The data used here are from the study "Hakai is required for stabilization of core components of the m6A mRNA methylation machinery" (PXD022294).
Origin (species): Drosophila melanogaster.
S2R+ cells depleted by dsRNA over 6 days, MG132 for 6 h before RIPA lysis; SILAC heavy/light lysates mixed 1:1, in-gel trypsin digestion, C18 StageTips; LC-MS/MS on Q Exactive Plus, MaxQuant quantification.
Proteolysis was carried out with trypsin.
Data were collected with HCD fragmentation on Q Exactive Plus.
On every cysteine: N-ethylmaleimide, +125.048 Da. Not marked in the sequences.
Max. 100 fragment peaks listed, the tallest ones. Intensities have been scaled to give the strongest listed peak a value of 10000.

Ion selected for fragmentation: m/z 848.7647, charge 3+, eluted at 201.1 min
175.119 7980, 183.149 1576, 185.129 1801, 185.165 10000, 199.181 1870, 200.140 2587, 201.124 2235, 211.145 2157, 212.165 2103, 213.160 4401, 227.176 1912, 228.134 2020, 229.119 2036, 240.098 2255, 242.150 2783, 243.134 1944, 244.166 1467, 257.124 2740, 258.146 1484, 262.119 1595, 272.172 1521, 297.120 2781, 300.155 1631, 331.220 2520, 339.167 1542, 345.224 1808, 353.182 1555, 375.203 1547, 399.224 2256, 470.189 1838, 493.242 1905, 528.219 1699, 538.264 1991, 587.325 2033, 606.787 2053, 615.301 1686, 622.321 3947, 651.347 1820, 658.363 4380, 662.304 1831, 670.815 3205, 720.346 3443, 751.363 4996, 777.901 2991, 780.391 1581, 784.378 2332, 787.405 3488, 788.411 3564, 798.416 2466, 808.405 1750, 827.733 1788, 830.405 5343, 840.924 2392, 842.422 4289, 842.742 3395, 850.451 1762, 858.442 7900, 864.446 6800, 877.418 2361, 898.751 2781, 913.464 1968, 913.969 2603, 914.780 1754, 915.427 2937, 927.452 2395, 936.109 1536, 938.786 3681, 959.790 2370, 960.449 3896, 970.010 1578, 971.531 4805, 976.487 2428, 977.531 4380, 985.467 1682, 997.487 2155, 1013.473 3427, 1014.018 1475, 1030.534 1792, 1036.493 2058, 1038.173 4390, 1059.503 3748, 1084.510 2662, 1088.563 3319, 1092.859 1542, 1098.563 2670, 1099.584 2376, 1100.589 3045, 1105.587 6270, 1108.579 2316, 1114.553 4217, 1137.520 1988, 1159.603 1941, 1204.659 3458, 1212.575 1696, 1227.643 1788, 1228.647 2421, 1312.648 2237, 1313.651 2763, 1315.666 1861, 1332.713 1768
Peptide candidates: {"GDHFAKDEIAQQVQLLEGDW[+3.9949]LK": "very low"}
Measured neutral mass: 2543.272 Da
Peak identities:
y7: 864.45
y9: 1105.59
y6: 751.36
y8: 977.53
y5: 622.32
y10: 1204.66
b13++: 720.35
b9: 1013.47
y9-NH3: 1088.56
b12++: 670.82
b10: 1084.51
b15++: 840.92
b14++: 784.38
b11++: 606.79
b12-NH3++: 662.30
y11: 1332.71
b5: 528.22
b11: 1212.58
LEG internal: 300.16